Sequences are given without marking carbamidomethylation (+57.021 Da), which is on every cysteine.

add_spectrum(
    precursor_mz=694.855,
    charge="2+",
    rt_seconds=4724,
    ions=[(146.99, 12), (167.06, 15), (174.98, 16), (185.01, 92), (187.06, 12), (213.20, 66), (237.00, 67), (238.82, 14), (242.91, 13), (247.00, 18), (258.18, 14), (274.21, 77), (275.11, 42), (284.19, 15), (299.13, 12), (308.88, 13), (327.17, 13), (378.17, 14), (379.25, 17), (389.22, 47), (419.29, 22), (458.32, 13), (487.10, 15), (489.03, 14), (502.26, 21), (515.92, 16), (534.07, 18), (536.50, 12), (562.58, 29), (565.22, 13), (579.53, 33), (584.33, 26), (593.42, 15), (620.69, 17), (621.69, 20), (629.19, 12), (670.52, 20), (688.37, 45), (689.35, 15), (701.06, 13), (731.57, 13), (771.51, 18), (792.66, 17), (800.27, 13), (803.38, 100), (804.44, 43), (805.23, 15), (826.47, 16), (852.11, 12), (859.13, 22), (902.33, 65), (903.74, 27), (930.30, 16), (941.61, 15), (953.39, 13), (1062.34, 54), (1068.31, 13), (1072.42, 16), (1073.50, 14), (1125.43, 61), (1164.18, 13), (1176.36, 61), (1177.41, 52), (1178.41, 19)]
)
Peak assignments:
y1 +R	174.98
y2 +V	274.21
y3 +D	389.22
y4 +I	502.26
y5 +W	688.37
y6 +D	803.38
y7 +V	902.33
y8 +C	1062.34
y9 +N	1176.36
b2 +VL	213.20
b3 +N	327.17
b4 +C	487.10
a2	185.01
a3	299.13
y5 isotope	689.35
y6 isotope	804.44
y9 isotope	1177.41
Ranked matches:
1. VLNCVDWIDVR, probability 0.99
Modified residues: only the fixed ones
Chemical formula: C61H97N17O18S
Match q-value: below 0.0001
Protein: Polysaccharide pyruvyl transferase CsaB (csaB, E8RK74)
Protein positions: 131-141

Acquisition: Sample species: Filifactor alocis. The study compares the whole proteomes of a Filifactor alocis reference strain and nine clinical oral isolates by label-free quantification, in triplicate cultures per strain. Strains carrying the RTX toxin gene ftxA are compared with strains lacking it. Sample details: material: cells; medium: fastidious anaerobe agar; time: 3 days; extract: tryptic digest (PreOmics iST). Proteolysis: trypsin. The instrument in this experiment was Orbitrap Fusion; ions were fragmented by HCD. Low-resolution MS/MS; allow 0.5 m/z on fragment masses.